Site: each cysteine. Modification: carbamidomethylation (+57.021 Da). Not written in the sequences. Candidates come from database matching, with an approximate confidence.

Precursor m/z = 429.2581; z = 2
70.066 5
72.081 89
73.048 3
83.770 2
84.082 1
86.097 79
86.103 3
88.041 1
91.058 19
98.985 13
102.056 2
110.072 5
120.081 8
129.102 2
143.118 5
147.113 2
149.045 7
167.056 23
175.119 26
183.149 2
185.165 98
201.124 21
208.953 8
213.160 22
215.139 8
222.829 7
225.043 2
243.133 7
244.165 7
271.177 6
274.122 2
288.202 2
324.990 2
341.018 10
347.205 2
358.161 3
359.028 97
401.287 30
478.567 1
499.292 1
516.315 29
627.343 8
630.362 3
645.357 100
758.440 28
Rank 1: VIEDILR (confidence 0.60); alternatively VLEDLLR (confidence 0.35)
The I/L forms fit the peaks equally well.
Peak labels for the leading candidate: 72.081 = imm(V); 86.097 = imm(L/I); 88.041 = imm(D); 102.056 = imm(E); 175.119 = y1; 185.165 = a2; 213.160 = b2; 215.139 = internal-IE-CO; 243.133 = internal-IE; 271.177 = y2-NH3; 288.202 = y2; 358.161 = internal-IED; 401.287 = y3; 499.292 = y4-NH3; 516.315 = y4; 627.343 = y5-H2O; 645.357 = y5; 758.440 = y6

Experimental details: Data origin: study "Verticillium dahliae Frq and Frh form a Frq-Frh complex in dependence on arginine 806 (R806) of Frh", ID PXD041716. The sample analysed here came from Verticillium dahliae JR2. Recorded for this sample: strain: JR2; material: mycelium; medium: simulated xylem medium; time: 2 days; extract: GFP pull-down eluate. The peptides come from proteins digested with trypsin. Acquisition was done on Q Exactive HF. Fragments with a clear isotope pattern were recalculated as singly charged ions.